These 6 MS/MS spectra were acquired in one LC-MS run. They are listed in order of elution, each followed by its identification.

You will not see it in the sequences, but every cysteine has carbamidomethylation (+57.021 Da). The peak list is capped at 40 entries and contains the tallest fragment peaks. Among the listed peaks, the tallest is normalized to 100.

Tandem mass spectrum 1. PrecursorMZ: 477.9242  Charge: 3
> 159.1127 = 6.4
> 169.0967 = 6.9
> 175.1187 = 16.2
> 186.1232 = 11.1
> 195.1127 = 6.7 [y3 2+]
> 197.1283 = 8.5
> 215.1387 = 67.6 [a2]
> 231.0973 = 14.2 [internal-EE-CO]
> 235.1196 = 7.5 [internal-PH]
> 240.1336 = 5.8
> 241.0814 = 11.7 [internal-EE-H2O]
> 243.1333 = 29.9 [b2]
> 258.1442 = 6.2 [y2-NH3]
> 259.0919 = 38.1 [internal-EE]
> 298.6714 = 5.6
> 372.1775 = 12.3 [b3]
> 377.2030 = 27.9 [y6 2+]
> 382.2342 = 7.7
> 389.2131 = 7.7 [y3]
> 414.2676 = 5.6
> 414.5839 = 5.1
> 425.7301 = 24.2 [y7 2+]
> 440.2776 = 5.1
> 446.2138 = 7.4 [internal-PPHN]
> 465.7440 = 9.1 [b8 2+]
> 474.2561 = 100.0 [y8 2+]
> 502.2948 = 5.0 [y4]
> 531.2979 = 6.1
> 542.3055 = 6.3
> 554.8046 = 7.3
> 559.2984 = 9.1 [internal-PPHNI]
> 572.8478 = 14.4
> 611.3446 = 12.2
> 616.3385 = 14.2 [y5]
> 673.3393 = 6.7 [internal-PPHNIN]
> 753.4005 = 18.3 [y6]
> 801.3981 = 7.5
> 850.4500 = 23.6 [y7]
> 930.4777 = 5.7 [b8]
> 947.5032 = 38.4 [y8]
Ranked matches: {"IEEIPPHNINQK": "almost certain, 99%"}
Mods: none | Theoretical neutral mass: 1430.7518 Da | Bond coverage: 8 of 11 | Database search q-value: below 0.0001 | Order taken from the database: I1-E2, N10-K12

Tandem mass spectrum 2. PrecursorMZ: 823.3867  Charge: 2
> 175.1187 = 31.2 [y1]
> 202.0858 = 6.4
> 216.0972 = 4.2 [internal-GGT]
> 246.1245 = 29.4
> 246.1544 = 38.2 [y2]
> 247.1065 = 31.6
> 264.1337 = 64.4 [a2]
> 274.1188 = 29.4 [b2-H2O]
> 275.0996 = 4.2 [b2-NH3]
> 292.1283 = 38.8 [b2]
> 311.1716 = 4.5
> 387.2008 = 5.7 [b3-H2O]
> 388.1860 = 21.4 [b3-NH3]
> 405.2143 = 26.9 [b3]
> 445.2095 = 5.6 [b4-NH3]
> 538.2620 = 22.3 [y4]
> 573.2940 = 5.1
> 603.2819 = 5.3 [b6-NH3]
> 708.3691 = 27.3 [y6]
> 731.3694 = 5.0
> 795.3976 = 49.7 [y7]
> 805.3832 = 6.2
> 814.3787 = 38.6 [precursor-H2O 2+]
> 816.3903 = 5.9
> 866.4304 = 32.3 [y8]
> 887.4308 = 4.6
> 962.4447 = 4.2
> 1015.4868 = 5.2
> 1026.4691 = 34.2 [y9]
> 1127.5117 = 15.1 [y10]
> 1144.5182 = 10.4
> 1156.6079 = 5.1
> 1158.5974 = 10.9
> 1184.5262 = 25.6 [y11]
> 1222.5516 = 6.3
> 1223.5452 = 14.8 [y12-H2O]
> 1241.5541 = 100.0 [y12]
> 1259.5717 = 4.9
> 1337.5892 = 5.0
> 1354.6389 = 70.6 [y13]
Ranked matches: {"QYLGGTCASGIYEAR": "almost certain, 99%"}
Mods: only the fixed ones | Theoretical neutral mass: 1644.7566 Da | Bond coverage: 11 of 14 | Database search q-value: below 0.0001 | Order taken from the database: Q1-Y2, G10-I11, Y12-E13

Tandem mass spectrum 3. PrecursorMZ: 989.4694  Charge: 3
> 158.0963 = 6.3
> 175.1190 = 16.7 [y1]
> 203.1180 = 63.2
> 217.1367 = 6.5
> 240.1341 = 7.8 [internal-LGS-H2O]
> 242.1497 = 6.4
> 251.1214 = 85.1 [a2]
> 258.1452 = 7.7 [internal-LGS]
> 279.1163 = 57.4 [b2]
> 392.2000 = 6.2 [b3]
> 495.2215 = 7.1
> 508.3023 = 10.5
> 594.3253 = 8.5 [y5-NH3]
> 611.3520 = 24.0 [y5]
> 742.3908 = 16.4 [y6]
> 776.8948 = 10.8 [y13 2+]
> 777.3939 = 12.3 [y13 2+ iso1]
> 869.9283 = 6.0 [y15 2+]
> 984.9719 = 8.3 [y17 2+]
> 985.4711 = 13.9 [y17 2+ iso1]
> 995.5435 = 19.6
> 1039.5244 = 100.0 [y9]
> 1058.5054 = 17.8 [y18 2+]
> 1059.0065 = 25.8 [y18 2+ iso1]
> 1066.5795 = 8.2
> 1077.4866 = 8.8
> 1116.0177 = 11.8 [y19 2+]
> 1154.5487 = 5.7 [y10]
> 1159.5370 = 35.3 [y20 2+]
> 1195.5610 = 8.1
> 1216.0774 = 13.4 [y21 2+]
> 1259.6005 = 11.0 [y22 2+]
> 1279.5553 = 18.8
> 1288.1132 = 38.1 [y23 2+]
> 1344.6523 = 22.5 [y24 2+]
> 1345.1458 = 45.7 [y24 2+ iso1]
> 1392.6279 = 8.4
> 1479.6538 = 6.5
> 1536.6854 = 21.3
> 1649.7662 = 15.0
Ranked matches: {"FMLGSLSDFTEADRIEDPAEMPPLER": "almost certain, 99%"}
Mods: none | Theoretical neutral mass: 2965.3838 Da | Bond coverage: 15 of 25 | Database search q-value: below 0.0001 | Order taken from the database: F1-M2, T10-E11, A12-D13, R14-E16, P18-E20, P22-E25

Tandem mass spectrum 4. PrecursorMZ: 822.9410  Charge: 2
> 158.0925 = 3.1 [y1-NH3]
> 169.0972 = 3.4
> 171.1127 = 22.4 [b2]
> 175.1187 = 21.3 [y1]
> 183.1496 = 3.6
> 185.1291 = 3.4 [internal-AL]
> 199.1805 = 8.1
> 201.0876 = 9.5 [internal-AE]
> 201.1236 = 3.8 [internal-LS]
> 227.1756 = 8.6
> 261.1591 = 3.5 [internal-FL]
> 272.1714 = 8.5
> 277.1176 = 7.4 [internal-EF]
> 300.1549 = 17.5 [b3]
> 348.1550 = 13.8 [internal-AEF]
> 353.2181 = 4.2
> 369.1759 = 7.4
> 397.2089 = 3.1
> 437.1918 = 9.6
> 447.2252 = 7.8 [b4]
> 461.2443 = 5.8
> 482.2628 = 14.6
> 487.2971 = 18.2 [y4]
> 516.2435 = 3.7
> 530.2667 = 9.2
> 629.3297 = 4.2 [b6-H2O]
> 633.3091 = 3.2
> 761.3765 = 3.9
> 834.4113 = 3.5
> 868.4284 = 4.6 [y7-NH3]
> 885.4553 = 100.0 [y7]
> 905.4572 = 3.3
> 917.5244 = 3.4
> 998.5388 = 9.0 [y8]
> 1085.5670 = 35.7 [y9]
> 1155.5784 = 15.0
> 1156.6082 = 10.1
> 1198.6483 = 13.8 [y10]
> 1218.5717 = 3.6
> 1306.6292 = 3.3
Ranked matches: {"VAEFLSIPWDQALR": "almost certain, 99%"}
Mods: none | Theoretical neutral mass: 1643.8671 Da | Bond coverage: 8 of 13 | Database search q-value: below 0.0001 | Order taken from the database: V1-A2, P8-D10, Q11-L13

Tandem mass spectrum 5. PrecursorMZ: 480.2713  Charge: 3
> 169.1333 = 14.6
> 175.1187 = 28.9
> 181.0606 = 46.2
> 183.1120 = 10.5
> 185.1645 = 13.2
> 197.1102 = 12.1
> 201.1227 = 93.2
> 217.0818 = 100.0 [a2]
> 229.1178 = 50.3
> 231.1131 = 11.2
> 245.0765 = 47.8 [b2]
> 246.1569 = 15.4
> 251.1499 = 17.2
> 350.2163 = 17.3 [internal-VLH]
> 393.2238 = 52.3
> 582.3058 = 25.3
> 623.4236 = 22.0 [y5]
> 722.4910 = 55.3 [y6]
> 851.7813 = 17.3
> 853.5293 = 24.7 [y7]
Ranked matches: {"DEIDLMVLHILK": "highly likely, 90%"}
Mods: none | Theoretical neutral mass: 1437.7901 Da | Bond coverage: 4 of 11 | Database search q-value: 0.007 | Order taken from the database: D1-E2, I3-L5, L8-K12

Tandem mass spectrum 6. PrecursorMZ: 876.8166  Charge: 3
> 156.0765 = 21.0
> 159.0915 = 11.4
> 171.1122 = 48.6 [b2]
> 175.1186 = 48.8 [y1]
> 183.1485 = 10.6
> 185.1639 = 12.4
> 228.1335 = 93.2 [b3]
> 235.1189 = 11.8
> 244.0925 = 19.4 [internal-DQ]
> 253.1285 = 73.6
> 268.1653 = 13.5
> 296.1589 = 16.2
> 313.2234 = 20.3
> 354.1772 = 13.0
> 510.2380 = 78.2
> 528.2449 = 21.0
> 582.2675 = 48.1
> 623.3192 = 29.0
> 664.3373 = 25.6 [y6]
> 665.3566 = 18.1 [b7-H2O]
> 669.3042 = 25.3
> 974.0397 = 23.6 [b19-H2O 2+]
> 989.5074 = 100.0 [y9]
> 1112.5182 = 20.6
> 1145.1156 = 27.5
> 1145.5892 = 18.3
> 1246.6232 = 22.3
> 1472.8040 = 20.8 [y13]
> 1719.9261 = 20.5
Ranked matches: {"VAGLDQVAGVFVLLEKPLDFGAVDR": "highly likely, 90%"}
Mods: none | Theoretical neutral mass: 2627.4323 Da | Bond coverage: 6 of 24 | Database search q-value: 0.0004 | Order taken from the database: V1-A2, L4-V12, L13-K16, P17-D19, F20-D24

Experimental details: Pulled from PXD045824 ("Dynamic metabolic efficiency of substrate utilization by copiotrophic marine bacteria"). The study's record names Alteromonas macleodii and Ruegeria pomeroyi DSS-3. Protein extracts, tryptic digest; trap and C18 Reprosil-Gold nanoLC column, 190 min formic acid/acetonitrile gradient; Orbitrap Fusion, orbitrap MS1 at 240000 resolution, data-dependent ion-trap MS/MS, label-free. Conditions of this sample: strain: DSS-3; material: cells; medium: acetate. Peptides were generated by digestion with trypsin. Measured on Orbitrap Fusion.